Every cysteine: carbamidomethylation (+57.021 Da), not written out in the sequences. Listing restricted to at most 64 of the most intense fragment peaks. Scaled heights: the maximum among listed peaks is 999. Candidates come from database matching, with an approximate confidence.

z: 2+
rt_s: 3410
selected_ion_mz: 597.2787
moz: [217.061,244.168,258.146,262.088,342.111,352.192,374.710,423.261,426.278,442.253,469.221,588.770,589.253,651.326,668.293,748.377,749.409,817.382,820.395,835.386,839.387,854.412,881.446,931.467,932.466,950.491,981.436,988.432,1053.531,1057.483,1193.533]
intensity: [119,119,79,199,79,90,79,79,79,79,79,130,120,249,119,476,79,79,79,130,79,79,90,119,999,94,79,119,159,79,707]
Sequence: M(ox)NPSPPTMFR
Estimated confidence: probable
Chemical formula: C51H80N14O15S2 | Error: +5.0 ppm | Source protein: Multiple inositol polyphosphate phosphatase 1 (D915_008958, A0A4E0RTC9) | Protein positions: 271-280 | Neutral mass: 1192.543 Da
Assignments: 932.466 = y8; 748.377 = y6; 651.326 = y5; 262.088 = b2; 588.770 = prec-NH3++; 342.111 = b3-NH3

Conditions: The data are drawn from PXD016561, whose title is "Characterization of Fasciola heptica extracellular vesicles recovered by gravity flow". Taxonomy: Fasciola hepatica. The study characterises the protein cargo of extracellular vesicles released in vitro by adult Fasciola hepatica and isolated by a gravity flow dialysis method, comparing it with vesicles from differential centrifugation, and tests their immunomodulatory effects on murine dendritic cells. The deposited data are a shotgun proteomics identification of the gravity-flow vesicles. Recorded for this sample: material: extracellular vesicles from excretory-secretory products; time: adult stage, 5 h culture; extract: gravity flow dialysis isolation. Proteins were subjected to digestion with trypsin.